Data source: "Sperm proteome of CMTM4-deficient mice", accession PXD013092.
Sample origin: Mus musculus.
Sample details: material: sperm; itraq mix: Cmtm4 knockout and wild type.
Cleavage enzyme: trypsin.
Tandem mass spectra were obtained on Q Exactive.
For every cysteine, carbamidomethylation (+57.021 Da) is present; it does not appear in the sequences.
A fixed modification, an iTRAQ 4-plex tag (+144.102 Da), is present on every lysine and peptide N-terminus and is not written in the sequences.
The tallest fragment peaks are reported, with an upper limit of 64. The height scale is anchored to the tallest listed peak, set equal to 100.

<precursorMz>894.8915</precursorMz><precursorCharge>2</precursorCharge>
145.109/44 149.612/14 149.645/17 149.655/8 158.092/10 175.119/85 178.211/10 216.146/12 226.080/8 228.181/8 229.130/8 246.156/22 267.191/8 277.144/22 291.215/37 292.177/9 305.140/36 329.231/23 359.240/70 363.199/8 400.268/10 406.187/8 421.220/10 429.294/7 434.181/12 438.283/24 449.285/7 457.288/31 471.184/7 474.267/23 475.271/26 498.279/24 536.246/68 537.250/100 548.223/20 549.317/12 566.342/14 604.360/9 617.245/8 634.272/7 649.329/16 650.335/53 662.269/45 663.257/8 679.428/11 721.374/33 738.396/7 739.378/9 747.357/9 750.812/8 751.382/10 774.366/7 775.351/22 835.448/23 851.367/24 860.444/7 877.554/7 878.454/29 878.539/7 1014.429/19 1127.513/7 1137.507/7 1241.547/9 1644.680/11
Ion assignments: y1+ (175.119); y8+ (851.367); y9+ (1014.429); y10+ (1127.513); y11+ (1241.547); b1+ (305.140); b2+ (434.181); b3+ (548.223); b4+ (662.269); b5+ (775.351); y1-NH3+ (158.092); a1+ (277.144); a2+ (406.187); a4+ (634.272); a5+ (747.357); cleaved tag (145.109)
Sequence: CENNLYGMGTSNER (prob. 0.99)
Molecular formula: C68[13C]3H113N22[15N]O27S2
Calculated mass: 1787.7689 Da
Intensity explained: 30%
Backbone bonds with an ion: 7 of 13
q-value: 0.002
Protein match: Pyruvate dehydrogenase E1 component subunit alpha, testis-specific form, mitochondrial (Pdha2, P35487)
Species: Mus musculus
Precursor neutral mass: 1787.768 Da
Specificity: one end was not made by the enzyme
Order taken from the database: G7-E13